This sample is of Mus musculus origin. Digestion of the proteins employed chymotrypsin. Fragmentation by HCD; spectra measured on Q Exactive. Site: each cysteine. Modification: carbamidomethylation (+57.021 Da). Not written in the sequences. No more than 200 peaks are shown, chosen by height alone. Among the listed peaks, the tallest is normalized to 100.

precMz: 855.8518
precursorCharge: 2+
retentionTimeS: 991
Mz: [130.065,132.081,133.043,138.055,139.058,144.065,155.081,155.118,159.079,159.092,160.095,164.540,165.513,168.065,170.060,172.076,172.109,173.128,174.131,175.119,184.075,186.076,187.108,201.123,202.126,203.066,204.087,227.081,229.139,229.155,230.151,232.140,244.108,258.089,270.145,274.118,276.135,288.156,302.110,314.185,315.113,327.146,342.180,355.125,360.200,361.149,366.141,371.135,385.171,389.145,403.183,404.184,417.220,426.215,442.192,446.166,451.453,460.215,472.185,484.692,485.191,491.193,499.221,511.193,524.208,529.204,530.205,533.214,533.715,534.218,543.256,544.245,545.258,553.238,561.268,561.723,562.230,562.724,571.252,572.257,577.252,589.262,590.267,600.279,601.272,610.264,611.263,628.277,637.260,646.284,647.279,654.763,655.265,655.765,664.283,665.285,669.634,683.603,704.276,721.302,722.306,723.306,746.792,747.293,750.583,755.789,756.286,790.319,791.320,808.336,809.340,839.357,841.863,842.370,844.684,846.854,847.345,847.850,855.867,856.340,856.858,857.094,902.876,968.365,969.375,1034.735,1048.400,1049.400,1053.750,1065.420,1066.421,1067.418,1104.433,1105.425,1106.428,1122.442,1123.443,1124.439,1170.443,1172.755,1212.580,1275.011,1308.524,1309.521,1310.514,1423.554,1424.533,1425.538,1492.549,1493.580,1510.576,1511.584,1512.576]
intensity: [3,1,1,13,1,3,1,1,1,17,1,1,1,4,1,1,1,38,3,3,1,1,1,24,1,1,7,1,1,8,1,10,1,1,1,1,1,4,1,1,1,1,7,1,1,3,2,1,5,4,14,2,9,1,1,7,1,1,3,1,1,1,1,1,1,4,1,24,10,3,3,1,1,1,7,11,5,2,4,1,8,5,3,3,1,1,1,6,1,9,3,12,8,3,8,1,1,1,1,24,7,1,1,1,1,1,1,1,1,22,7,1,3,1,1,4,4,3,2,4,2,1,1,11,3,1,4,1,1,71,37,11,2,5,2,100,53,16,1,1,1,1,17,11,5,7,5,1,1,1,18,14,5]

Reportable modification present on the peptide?
No, none.

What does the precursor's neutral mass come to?
With 1.00728 as the proton mass, (m/z − 1.00728) × 2 = 1709.689 Da.

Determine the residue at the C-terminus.
Arginine, written R.

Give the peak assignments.
175.119 y1 +R | 232.140 y2 +G | 360.200 y3 +Q | 417.220 y4 +G | 577.252 y5 +C | 664.283 y6 +S | 721.302 y7 +G | 808.336 y8 +S | 968.365 y9 +C | 484.692 y9^2+ | 1065.420 y10 +P | 533.214 y10^2+ | 1122.442 y11 +G | 561.723 y11^2+ | 1308.524 y12 +W | 654.763 y12^2+ | 1423.554 y13 +D | 1510.576 y14 +S | 755.789 y14^2+ | 201.123 b2 +TV | 288.156 b3 +S | 403.183 b4 +D | 589.262 b5 +W | 646.284 b6 +G | 704.276 y7-NH3 | 790.319 y8-H2O | 1048.400 y10-NH3 | 524.208 y10-H2O^2+ | 1104.433 y11-H2O | 746.792 y14-H2O^2+ | 270.145 b3-H2O | 385.171 b4-H2O | 571.252 b5-H2O | 628.277 b6-H2O | 173.128 a2 | 561.268 a5 | 846.854 precursor-H2O^2+ | 847.345 precursor-NH3^2+ | 155.081 int GP | 187.108 int VS | 203.066 int SD | 244.108 int WG | 258.089 int PC | 315.113 int GPC | 371.135 int SDW-H2O | 389.145 int SDW | 446.166 int SDWG | 133.043 imm. C(cam) | 159.092 imm. W | 160.095 imm. W iso1 | 174.131 a2 iso1 | 202.126 b2 iso1 | 404.184 b4 iso1 | 485.191 y9^2+ iso1 | 533.715 y10^2+ iso1 | 534.218 y10^2+ iso2 | 562.230 y11^2+ iso1 | 572.257 b5-H2O iso1 | 590.267 b5 iso1 | 655.265 y12^2+ iso1 | 655.765 y12^2+ iso2 | 665.285 y6 iso1 | 722.306 y7 iso1 | 723.306 y7 iso2 | 747.293 y14-H2O^2+ iso1 | 756.286 y14^2+ iso1 | 809.340 y8 iso1 | 847.850 precursor-NH3^2+ iso1 | 969.375 y9 iso1 | 1049.400 y10-NH3 iso1 | 1066.421 y10 iso1 | 1067.418 y10 iso2 | 1123.443 y11 iso1 | 1124.439 y11 iso2 | 1309.521 y12 iso1 | 1310.514 y12 iso2 | 1511.584 y14 iso1 | 1512.576 y14 iso2

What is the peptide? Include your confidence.
TVSDWGPCSGSCGQGR, 99%

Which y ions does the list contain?
y1, y2, y3, y4, y5, y6, y7, y8, y9, y10, y11, y12, y13 and y14.

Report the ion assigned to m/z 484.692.
The peak at m/z 484.692 belongs to y9^2+, i.e. the last 9 residues (CSGSCGQGR), charge 2+.

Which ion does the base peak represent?
The peak at m/z 1122.442 comes from y11, that is, the last 11 residues (GPCSGSCGQGR), charge 1+.

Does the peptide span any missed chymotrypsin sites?
1, located after W5.